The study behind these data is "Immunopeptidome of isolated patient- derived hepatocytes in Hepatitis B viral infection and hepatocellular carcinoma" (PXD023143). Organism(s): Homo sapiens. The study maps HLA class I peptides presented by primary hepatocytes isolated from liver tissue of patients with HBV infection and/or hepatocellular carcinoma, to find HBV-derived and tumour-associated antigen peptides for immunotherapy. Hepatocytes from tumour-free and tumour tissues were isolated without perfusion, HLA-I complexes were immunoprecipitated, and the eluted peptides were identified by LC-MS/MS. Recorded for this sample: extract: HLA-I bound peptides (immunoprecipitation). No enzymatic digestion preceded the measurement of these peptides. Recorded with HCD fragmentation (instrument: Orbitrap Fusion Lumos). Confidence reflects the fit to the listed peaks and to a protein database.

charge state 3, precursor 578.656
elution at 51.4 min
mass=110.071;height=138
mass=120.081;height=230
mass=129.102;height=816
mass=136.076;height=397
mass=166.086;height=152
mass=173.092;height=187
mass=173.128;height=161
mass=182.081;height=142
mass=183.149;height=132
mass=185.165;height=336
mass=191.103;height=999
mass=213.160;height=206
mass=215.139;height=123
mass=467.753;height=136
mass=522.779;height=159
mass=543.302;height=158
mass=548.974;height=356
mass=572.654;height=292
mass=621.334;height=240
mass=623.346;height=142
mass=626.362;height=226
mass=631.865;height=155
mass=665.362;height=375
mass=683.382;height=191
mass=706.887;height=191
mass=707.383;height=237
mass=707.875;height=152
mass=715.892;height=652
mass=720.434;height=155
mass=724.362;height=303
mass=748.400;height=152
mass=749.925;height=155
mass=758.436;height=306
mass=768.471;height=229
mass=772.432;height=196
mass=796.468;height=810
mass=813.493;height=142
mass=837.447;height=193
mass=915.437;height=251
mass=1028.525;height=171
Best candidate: IVREQGLKGTYQGLTA (fairly high, 90%)
Modified residues: none; Matched intensity: 50%; Backbone bonds with an ion: 7 of 15; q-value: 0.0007; Species: Homo sapiens
Annotation: 136.076 (imm. Y) | 173.092 (y(2)-H2O) | 185.165 (a(2)) | 191.103 (y(2)) | 213.160 (b(2)) | 215.139 (int. LT) | 572.654 (precursor-H2O 3+) | 623.346 (b(11) 2+) | 626.362 (b(5)) | 683.382 (b(6)) | 706.887 (b(13)-H2O 2+) | 707.383 (b(13)-NH3 2+) | 715.892 (b(13) 2+) | 768.471 (a(7)) | 772.432 (b(14) 2+) | 796.468 (b(7))